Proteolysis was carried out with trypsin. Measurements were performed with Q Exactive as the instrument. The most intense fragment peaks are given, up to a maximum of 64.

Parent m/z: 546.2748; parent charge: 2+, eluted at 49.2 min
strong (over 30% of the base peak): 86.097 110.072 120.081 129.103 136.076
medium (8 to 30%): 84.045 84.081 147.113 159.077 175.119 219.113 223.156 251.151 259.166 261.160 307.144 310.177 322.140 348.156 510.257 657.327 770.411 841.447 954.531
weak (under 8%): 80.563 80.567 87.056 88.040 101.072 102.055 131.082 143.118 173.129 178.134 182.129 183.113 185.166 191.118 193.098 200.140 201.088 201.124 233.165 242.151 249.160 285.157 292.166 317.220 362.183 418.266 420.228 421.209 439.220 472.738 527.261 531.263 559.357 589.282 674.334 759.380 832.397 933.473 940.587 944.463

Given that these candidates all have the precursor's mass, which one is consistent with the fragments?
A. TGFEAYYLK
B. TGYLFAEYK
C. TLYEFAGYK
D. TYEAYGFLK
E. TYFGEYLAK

B = TGYLFAEYK. Count of matched b and y ions: 3 for A, 9 for B, 2 for C, 1 for D and 1 for E.

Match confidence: very strong, 99%
Assignments: 84.045 imm. E-H2O; 84.081 imm. K-NH3; 86.097 imm. L/I; 102.055 imm. E; 120.081 imm. F; 129.103 y1-H2O; 131.082 a2; 136.076 imm. Y; 147.113 y1; 159.077 b2; 191.118 int(FA-CO); 201.088 int(AE); 219.113 int(FA); 233.165 int(LF-CO); 261.160 int(LF); 292.166 y2-H2O; 310.177 y2; 322.140 b3; 348.156 int(FAE); 421.209 y3-H2O; 439.220 y3; 510.257 y4; 657.327 y5; 770.411 y6; 933.473 y7
Looks chimeric with: HLEFFTGLK (2+), giving 251.151 b2; 317.220 y3; 418.266 y4; 527.261 b4; 674.334 b5; 832.397 b7; 841.447 y7; 954.531 y8